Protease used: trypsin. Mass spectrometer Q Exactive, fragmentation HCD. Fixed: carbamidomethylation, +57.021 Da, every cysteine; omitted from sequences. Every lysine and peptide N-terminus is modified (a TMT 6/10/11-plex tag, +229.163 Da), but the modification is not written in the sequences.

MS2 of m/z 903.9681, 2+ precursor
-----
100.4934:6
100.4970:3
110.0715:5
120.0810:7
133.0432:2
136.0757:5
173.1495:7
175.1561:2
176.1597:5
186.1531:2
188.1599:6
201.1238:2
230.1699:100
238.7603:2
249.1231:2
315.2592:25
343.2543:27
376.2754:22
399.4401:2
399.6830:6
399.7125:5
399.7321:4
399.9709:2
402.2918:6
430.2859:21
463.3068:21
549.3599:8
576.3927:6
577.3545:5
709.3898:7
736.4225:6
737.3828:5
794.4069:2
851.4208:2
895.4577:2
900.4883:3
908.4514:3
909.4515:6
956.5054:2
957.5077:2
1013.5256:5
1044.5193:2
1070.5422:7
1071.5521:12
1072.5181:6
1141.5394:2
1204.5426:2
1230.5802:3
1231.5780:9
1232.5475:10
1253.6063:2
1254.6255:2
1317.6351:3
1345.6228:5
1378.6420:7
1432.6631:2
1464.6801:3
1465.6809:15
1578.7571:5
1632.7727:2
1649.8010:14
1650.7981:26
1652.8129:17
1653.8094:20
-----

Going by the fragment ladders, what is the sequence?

Converting the precursor at m/z 903.9681 (2+) to neutral mass gives 1805.922 Da.

The y series goes from the C-terminus, and its starting value is water plus a proton (19.018):
y1 376.2754: +357.2576 = K(+229.16)
y2 463.3068: +87.0314 = S
y3 576.3927: +113.0859 = L/I
y4 736.4225: +160.0298 = C(+57.02)
y6 956.5054: +220.0829 = a gap that could be G + Y
y7 1013.5256: +57.0202 = G
y8 1070.5422: +57.0166 = G
y9 1230.5802: +160.0380 = C(+57.02)
y11 1464.6801: +234.0999 = a gap that could be A + Y, or F + S, or H + P
Remainder from the last y ion to MH+: 342.25 = L/I with the terminal +229.16

Beginning at a proton (1.007), read the b ions from the N-terminus:
b1 343.2543: +342.2470 = L/I with the terminal +229.16
b2 430.2859: +87.0316 = S
b3 577.3545: +147.0686 = F
b4 737.3828: +160.0283 = C(+57.02)
b5 794.4069: +57.0241 = G
b6 851.4208: +57.0139 = G
b7 908.4514: +57.0306 = G

Between the cleavages of b 908.4514 and y 736.4225, by the precursor mass: 163.06 = Y

Match: LSFCGGGYCISK, calculated mass 1805.921 Da. Caveat: nothing in these steps tells L from I.

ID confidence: 99%
Matched peaks: 120.0810 is imm F; 133.0432 is imm C(cam); 136.0757 is imm Y; 230.1699 is tag ion; 315.2592 is a1; 343.2543 is b1; 376.2754 is y1; 402.2918 is a2; 430.2859 is b2; 463.3068 is y2; 549.3599 is a3; 576.3927 is y3; 577.3545 is b3; 709.3898 is a4; 736.4225 is y4; 737.3828 is b4; 794.4069 is b5; 851.4208 is b6; 895.4577 is prec-NH3++; 908.4514 is b7; 956.5054 is y6; 957.5077 is y6 isotope; 1013.5256 is y7; 1070.5422 is y8; 1230.5802 is y9; 1464.6801 is y11